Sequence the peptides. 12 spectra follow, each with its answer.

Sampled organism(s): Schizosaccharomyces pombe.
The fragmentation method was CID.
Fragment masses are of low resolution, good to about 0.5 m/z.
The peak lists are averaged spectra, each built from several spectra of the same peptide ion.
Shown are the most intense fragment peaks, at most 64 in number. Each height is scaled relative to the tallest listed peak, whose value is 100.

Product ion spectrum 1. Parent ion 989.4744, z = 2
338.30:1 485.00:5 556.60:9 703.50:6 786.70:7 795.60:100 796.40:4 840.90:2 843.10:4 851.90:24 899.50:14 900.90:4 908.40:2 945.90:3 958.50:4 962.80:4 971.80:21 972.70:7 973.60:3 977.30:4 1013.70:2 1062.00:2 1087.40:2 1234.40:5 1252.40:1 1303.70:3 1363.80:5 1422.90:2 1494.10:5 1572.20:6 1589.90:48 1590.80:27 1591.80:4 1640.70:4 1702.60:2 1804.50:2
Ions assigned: y2 +YR = 338.30, y4 +AF = 556.60, y5 +F = 703.50, y7 +PV = 899.50, y11 = 1363.80, y13 +PE = 1589.90, y13^2 = 795.60, y14^2 +I = 851.90, b12 = 1422.90, b14 +AF = 1640.70, y8-H2O^2 = 485.00, y13-H2O^2 = 786.70, y14-H2O^2 = 843.10, y13 isotope = 1590.80
Peptide matches:
1. FQIPEEM(+15.99)TSPVFAFYR (very high)
Bond coverage: 7 of 15

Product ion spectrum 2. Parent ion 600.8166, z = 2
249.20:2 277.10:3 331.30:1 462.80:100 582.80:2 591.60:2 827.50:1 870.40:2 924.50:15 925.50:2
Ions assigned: y10 = 924.50, y10^2 = 462.80, b2 +FE = 277.10, b9 = 870.40, a2 = 249.20, prec-H2O^2 = 591.60, y10 isotope = 925.50
Peptide matches:
1. FEPPTGAGLPSK (high)
Bond coverage: 2 of 11

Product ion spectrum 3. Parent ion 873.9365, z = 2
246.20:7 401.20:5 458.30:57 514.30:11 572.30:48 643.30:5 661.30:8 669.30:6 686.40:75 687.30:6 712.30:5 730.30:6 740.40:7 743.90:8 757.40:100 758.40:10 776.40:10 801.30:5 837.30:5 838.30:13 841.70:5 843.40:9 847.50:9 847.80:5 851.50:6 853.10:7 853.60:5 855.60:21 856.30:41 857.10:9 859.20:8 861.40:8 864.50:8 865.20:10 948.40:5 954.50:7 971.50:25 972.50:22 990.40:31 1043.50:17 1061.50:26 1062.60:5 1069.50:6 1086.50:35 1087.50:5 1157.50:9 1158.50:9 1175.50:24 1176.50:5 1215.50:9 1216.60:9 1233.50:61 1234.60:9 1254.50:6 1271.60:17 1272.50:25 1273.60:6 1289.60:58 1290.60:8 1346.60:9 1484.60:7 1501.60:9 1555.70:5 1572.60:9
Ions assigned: y2 +AR = 246.20, y4 +PD = 458.30, y5 +N = 572.30, y6 +N = 686.40, y7 +A = 757.40, y9 +TL = 971.50, y10 +D = 1086.50, y11 +F = 1233.50, y12 +I = 1346.60, b4 = 401.20, b5 +I = 514.30, b6 +F = 661.30, b7 +D = 776.40, b9 +TL = 990.40, b10 +A = 1061.50, b11 +N = 1175.50, b12 +N = 1289.60, b14 +PD = 1501.60, y6-NH3 = 669.30, y7-NH3 = 740.40, y9-NH3 = 954.50, y10-NH3 = 1069.50, y11-H2O = 1215.50, y11-NH3 = 1216.60, y14-H2O^2 = 743.90, b6-H2O = 643.30, b10-H2O = 1043.50, b11-H2O = 1157.50, b12-H2O = 1271.60, b14-NH3 = 1484.60, b15-NH3 = 1555.70, prec-H2O^2 = 865.20, y6 isotope = 687.30, b10 isotope = 1062.60, y10 isotope = 1087.50, b11-H2O isotope = 1158.50, b11 isotope = 1176.50, y11 isotope = 1234.60, b12 isotope = 1290.60
Peptide matches:
1. IESAIFDTLANNPDAR (very high)
Bond coverage: 9 of 15

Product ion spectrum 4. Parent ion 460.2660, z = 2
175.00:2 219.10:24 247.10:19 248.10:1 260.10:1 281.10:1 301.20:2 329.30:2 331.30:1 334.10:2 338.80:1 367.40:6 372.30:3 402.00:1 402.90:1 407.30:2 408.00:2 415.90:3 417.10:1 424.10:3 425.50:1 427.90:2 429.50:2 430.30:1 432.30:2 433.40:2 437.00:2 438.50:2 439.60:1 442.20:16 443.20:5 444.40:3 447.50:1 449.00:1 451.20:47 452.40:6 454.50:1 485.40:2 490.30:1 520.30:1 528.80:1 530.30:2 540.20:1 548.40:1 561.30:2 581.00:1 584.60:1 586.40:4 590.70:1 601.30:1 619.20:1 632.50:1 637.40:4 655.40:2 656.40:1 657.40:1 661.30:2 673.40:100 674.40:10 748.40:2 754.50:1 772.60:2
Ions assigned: y3 +GPK = 301.20, y4 +A = 372.30, y6 +TI = 586.40, y7 +S = 673.40, b2 +FV = 247.10, a2 = 219.10, prec-H2O^2 = 451.20, y7 isotope = 674.40
Peptide matches:
1. FVSTIAGPK (very high)
Bond coverage: 4 of 8

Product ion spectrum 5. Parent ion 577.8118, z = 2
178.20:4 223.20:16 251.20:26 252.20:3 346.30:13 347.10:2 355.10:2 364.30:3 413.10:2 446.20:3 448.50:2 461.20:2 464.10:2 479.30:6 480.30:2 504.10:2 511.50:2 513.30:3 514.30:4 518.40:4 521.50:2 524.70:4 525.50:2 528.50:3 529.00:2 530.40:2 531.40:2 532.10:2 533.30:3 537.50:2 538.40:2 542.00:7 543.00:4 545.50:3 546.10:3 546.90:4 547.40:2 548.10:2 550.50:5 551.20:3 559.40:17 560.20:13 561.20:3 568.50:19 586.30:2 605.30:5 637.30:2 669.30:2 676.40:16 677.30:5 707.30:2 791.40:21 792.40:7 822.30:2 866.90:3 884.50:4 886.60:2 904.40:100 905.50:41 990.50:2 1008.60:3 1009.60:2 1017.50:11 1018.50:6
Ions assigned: y5 = 518.40, y6 +S = 605.30, y7 +A = 676.40, y8 +D = 791.40, y9 +I = 904.40, y10 +I = 1017.50, b2 +HI = 251.20, b3 +I = 364.30, b4 +D = 479.30, b5 +A = 550.50, b6 +S = 637.30, b8 +GQ = 822.30, b10 +SV = 1008.60, y9-H2O = 886.60, b3-H2O = 346.30, a2 = 223.20, prec-H2O^2 = 568.50, b4 isotope = 480.30, y7 isotope = 677.30, y8 isotope = 792.40, y9 isotope = 905.50, b10 isotope = 1009.60, y10 isotope = 1018.50
Peptide matches:
1. HIIDASGQSVK (very high)
Bond coverage: 8 of 10

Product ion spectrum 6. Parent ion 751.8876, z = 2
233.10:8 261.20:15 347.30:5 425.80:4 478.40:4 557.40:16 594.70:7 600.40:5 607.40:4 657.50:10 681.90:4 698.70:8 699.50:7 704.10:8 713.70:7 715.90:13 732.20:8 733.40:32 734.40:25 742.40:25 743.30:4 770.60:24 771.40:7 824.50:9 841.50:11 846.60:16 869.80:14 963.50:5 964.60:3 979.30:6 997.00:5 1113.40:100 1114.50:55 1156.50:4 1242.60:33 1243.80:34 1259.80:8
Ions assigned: y3 +GDR = 347.30, y5 +FY = 657.50, y6 +L = 770.60, y7 +V = 869.80, y9 +PF = 1113.40, y9^2 = 557.40, y10 +E = 1242.60, b2 +FI = 261.20, b6 = 733.40, b7 +L = 846.60, b9 +FY = 1156.50, a2 = 233.10, y6 isotope = 771.40, y9 isotope = 1114.50
Peptide matches:
1. FIEPFVLFYGDR (very high)
Bond coverage: 6 of 11

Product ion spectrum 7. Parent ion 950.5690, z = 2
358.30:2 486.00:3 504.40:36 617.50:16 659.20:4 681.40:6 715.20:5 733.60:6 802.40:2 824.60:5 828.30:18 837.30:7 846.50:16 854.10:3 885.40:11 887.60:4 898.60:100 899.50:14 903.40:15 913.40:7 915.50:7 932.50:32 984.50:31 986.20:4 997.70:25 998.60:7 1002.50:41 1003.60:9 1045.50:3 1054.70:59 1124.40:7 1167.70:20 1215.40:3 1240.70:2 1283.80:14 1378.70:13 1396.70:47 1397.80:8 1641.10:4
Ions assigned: y5 = 617.50, y8 +PAL = 898.60, y9 +V = 997.70, y10 +G = 1054.70, y11 +L = 1167.70, b8 = 733.60, b9 +L = 846.50, b10 +G = 903.40, b11 +V = 1002.50, b14 +PAL = 1283.80, b17 +LPF = 1641.10, b9-H2O = 828.30, b10-H2O = 885.40, b11-H2O = 984.50, b15-H2O = 1378.70, y4 or b5 = 504.40, y14 or b15 = 1396.70, y8 isotope = 899.50, y9 isotope = 998.60, b11 isotope = 1003.60
Peptide matches:
1. AFSVVASALGVPALLPFLK (very high)
Bond coverage: 6 of 18

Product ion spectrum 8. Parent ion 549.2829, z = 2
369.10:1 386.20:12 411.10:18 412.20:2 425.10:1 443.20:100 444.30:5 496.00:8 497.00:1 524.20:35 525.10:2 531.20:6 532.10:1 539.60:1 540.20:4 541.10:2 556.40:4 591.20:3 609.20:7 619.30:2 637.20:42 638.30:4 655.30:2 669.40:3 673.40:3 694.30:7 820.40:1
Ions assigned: y4 = 386.20, y5 +G = 443.20, y6 +I = 556.40, y7 +L = 669.40, b6 = 655.30, b4-H2O = 411.10, b5-H2O = 524.20, b7-H2O = 694.30, prec-H2O^2 = 540.20, b4-H2O isotope = 412.20, y5 isotope = 444.30, b5-H2O isotope = 525.10
Peptide matches:
1. EPSDLIGPGGR (high)
Bond coverage: 4 of 10

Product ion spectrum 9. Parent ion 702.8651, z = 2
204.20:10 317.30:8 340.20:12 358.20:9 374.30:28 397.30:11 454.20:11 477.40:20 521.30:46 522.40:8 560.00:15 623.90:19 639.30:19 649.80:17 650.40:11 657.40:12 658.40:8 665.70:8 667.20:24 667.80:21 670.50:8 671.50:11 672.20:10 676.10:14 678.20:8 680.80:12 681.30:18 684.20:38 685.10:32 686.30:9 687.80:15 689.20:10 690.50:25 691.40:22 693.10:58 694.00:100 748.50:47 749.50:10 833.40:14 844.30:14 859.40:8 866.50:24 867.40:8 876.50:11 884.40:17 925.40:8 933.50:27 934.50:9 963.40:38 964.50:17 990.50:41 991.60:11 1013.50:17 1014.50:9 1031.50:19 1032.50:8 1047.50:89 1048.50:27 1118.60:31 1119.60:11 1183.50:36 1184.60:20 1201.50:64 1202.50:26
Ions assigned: y2 +GK = 204.20, y3 +I = 317.30, y4 +G = 374.30, y5 +F = 521.30, y7 +GI = 691.40, y8 +G = 748.50, y9 +Q = 876.50, y10 +G = 933.50, y11 +G = 990.50, y12 +G = 1047.50, y13 +A = 1118.60, y13^2 = 560.00, y15^2 +GA = 623.90, b5 = 358.20, b9 = 657.40, b12 +GGI = 884.40, b13 +F = 1031.50, b15 +GI = 1201.50, y9-NH3 = 859.40, b5-H2O = 340.20, b7-H2O = 454.20, b9-H2O = 639.30, b12-H2O = 866.50, b13-H2O = 1013.50, b15-H2O = 1183.50, prec-H2O^2 = 694.00, y5 isotope = 522.40, y8 isotope = 749.50, y10 isotope = 934.50, y11 isotope = 991.60, b13 isotope = 1032.50, y12 isotope = 1048.50, y13 isotope = 1119.60, b15 isotope = 1202.50
Peptide matches:
1. ASGAAGGGQGGIFGIGK (very high)
Bond coverage: 12 of 16

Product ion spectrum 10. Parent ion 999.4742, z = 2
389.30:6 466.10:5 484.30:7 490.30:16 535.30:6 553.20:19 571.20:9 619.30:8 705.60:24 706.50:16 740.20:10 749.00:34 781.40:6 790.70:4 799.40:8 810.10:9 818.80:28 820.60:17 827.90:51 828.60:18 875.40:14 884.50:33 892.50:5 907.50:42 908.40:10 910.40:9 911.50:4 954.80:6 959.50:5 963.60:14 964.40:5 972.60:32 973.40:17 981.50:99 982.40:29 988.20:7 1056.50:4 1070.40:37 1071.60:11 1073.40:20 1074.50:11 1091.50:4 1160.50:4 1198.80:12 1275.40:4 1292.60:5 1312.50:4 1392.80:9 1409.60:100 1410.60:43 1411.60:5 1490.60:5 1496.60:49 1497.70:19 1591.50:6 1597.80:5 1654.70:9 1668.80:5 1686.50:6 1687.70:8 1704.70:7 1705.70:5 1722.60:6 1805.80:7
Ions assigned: y3 +ITR = 389.30, y4 +T = 490.30, y5 +E = 619.30, y7 +NS = 820.60, y8 +S = 907.50, y9 +Y = 1070.40, y10 +Q = 1198.80, y11 +N = 1312.50, y12 +P = 1409.60, y12^2 = 705.60, y13 +S = 1496.60, y13^2 = 749.00, y14 +T = 1597.80, y14^2 = 799.40, y15 +G = 1654.70, y15^2 = 827.90, y16^2 +I = 884.50, b10 = 1091.50, b12 +SN = 1292.60, b16 = 1722.60, y12-NH3 = 1392.80, y16-H2O^2 = 875.40, b5-H2O = 484.30, b6-H2O = 571.20, b9-H2O = 910.40, b10-H2O = 1073.40, b11-H2O = 1160.50, b12-NH3 = 1275.40, b14-H2O = 1490.60, b16-H2O = 1704.70, b17-H2O = 1805.80, y8 isotope = 908.40, y9 isotope = 1071.60, y12 isotope = 1410.60, y13 isotope = 1497.70
Peptide matches:
1. ETIGTSPNQYSNSETITR (very high)
Bond coverage: 15 of 17

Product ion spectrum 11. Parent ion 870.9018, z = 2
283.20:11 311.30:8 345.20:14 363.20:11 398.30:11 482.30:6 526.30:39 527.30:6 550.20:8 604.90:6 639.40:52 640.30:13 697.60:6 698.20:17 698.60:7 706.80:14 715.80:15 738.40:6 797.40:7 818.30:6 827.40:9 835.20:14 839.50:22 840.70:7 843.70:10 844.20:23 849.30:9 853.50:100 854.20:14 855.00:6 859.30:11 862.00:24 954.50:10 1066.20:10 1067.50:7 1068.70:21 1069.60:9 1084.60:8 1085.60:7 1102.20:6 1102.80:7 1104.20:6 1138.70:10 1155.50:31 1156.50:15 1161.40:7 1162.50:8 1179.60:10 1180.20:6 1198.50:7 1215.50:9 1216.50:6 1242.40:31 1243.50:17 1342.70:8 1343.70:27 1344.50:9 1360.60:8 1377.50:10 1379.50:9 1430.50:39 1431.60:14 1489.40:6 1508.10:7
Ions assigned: y3 +ESK = 363.20, y4 +Y = 526.30, y5 +L = 639.40, y6 +V = 738.40, y7 +T = 839.50, y8 +D = 954.50, y9 +N = 1068.70, y10 +S = 1155.50, y11 +S = 1242.40, y12 +T = 1343.70, y13 +S = 1430.50, y13^2 = 715.80, y14^2 +Y = 797.40, b2 +FY = 311.30, b3 +S = 398.30, b11 = 1215.50, y3-H2O = 345.20, b4-NH3 = 482.30, b10-H2O = 1084.60, b11-NH3 = 1198.50, b12-H2O = 1360.60, a2 = 283.20, prec-H2O^2 = 862.00, y4 isotope = 527.30, y5 isotope = 640.30, y9 isotope = 1069.60, y10 isotope = 1156.50, b11 isotope = 1216.50, y11 isotope = 1243.50, y12 isotope = 1344.50, y13 isotope = 1431.60
Peptide matches:
1. FYSTSSNDTVLYESK (very high)
Bond coverage: 12 of 14

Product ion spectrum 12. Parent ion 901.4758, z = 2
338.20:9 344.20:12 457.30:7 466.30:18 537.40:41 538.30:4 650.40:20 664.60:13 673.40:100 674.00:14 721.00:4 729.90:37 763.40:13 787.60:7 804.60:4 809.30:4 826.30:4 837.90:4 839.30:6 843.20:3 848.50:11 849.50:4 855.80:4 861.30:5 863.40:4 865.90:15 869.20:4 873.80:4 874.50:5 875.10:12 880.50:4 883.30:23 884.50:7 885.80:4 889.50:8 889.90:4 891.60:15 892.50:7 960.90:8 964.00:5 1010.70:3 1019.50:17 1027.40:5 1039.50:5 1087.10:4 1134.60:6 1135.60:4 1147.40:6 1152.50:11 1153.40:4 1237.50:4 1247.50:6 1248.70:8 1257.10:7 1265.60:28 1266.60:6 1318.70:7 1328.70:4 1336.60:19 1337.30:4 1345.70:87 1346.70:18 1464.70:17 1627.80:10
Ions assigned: y2 +YR = 338.20, y3 +Q = 466.30, y4 +A = 537.40, y5 +L = 650.40, y6 +L = 763.40, y7 +Q = 891.60, y8 +Q = 1019.50, y11 +PTQ = 1345.70, y11^2 = 673.40, y12^2 +L = 729.90, y13^2 +D = 787.60, b3 +DLD = 344.20, b4 +L = 457.30, b9 = 1039.50, b10 +L = 1152.50, b11 +L = 1265.60, b12 +A = 1336.60, b13 +Q = 1464.70, b14 +Y = 1627.80, y7-NH3 = 874.50, y11-NH3 = 1328.70, y11-H2O^2 = 664.60, b10-H2O = 1134.60, b11-H2O = 1247.50, b12-H2O = 1318.70, y4 isotope = 538.30, b10 isotope = 1153.40, b11 isotope = 1266.60, y11 isotope = 1346.70
Peptide matches:
1. DLDLPTQQQLLAQYR (very high)
Bond coverage: 11 of 14